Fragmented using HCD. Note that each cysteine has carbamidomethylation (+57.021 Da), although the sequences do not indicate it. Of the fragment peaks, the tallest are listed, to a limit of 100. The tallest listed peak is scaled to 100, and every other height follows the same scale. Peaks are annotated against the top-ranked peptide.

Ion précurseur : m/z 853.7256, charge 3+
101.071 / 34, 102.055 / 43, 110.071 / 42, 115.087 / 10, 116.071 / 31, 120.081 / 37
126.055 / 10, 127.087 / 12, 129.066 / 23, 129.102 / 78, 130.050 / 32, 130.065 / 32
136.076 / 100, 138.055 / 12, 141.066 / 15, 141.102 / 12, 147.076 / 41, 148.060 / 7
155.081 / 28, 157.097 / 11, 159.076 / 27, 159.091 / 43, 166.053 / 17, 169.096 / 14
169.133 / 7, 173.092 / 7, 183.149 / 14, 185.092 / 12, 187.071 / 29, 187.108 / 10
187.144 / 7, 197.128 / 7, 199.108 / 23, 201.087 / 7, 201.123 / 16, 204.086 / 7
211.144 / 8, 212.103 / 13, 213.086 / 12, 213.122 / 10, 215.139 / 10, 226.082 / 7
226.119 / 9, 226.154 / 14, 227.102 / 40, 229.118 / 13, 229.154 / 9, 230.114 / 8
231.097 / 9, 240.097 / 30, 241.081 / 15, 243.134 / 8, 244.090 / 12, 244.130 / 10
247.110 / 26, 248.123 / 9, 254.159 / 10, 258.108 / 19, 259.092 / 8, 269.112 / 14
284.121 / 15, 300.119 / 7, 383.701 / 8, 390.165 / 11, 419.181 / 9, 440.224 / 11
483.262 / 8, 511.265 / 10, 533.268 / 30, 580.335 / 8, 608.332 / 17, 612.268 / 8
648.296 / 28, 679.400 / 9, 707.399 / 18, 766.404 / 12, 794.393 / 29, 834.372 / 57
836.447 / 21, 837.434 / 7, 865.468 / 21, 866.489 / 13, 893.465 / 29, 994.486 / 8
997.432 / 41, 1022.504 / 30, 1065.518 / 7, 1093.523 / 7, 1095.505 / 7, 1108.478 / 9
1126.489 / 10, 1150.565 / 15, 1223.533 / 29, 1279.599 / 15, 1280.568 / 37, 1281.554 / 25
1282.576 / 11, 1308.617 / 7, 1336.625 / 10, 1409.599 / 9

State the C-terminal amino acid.
Q = glutamine.

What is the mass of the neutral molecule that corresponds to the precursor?
A neutral mass of 2558.155 Da follows from (m/z − 1.00728) × 3.

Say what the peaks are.
imm Q = 101.071, imm E = 102.055, y(1)-H2O+ = 129.066, y(1)-NH3+ = 130.050, imm Y = 136.076, y(1)+ = 147.076, a(2)+ = 159.076, imm W = 159.091, b(2)+ = 187.071, b(4)-NH3++ = 212.103, y(2)-H2O+ = 230.114, y(2)-NH3+ = 231.097, y(2)+ = 248.123, b(3)+ = 284.121, int(PEY) = 390.165, b(4)+ = 440.224, b(5)+ = 511.265, y(4)+ = 533.268, int(PRAPW) = 608.332, y(9)++ = 612.268, y(5)+ = 648.296, int(PRAPWV) = 707.399, b(7)+ = 794.393, y(6)+ = 834.372, a(8)+ = 865.468, b(8)+ = 893.465, y(7)+ = 997.432, b(9)+ = 1022.504, y(8)-H2O+ = 1108.478, y(8)+ = 1126.489, b(10)+ = 1150.565, y(9)+ = 1223.533, b(11)+ = 1279.599, y(10)+ = 1280.568, b(12)+ = 1336.625, y(11)+ = 1409.599

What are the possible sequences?
* GEPRAPWVEQEGPEYWDRETQ (99%)

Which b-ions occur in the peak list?
b2, b3, b4, b5, b7, b8, b9, b10, b11 and b12.

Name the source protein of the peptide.
HLA class I histocompatibility antigen, C alpha chain (HLA-C, P10321), residues 69 to 89.